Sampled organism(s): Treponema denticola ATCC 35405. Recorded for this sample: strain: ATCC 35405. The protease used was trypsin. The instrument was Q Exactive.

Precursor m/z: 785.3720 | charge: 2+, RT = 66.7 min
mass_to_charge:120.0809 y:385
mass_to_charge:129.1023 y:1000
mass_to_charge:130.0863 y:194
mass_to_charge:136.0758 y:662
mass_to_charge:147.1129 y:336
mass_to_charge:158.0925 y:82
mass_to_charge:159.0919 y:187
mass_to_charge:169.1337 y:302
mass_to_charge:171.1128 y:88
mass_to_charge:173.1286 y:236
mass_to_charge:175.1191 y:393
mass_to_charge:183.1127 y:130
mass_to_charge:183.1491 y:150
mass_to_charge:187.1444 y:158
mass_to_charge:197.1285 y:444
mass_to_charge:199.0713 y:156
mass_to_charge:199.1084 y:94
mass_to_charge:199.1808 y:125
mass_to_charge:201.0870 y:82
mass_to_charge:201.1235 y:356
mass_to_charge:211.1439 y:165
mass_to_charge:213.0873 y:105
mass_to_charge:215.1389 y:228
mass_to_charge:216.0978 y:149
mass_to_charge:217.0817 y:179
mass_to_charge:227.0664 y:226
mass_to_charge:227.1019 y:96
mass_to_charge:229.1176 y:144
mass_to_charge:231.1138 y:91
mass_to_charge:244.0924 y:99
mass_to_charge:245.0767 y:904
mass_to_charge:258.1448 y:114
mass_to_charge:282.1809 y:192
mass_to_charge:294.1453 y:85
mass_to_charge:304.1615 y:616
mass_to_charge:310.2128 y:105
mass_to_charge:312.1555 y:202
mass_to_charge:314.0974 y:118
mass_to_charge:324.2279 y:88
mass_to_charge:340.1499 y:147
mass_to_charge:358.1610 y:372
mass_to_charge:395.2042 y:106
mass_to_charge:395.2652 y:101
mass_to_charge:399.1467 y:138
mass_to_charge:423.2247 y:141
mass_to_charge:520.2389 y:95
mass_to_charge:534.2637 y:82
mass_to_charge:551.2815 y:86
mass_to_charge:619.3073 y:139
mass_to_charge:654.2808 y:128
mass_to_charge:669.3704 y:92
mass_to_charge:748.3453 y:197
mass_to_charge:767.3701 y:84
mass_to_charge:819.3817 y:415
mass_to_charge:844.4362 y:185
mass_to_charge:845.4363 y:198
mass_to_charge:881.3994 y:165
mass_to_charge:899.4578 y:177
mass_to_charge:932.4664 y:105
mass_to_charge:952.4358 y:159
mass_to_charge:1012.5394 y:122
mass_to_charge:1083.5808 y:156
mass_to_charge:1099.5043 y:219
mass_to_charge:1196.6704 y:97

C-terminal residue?
Lysine [K].

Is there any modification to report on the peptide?
No, none to report.

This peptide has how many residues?
Residue count: 13.

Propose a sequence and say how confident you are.
  EDLIFASNEQFEK: high, 99%

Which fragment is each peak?
mz,ion
147.1129,y1+
423.2247,y3+
551.2815,y4+
881.3994,y7+
952.4358,y8+
1099.5043,y9+
245.0767,b2+
358.1610,b3+
129.1023,y1-H2O+
130.0863,y1-NH3+
258.1448,y2-H2O+
227.0664,b2-H2O+
340.1499,b3-H2O+
217.0817,a2+
120.0809,Imm-F
Probable second peptide in the scan: SIKPEGDYTVDDTIAEVTDER/3 at m/z 785.04, with y1+ 175.1191, b2+ 201.1235, y2+ 304.1615, y4+ 520.2389, y5+ 619.3073, y6+ 748.3453, y7+ 819.3817, y8+ 932.4664